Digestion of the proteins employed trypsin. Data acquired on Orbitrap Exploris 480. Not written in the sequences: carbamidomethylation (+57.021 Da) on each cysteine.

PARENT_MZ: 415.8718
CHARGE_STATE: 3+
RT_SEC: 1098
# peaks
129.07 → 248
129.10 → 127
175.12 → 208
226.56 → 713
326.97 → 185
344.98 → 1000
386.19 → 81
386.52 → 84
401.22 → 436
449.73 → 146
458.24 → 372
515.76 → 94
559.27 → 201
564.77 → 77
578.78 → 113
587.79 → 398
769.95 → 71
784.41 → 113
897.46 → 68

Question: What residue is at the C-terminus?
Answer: Arginine [R].

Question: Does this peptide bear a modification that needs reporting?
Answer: Negative.

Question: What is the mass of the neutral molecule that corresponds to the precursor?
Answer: Neutral mass: 1244.594 Da; formula: (m/z − 1.00728) × 3.

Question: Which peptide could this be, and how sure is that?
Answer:
  AGSDNPEMIRR [99%]

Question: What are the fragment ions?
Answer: 129.07 b2 | 175.12 y1 | 401.22 y6^2 | 449.73 y7-NH3^2 | 458.24 y7^2 | 515.76 y8^2 | 559.27 y9^2 | 578.78 y10-H2O^2 | 587.79 y10^2 | 784.41 y6-NH3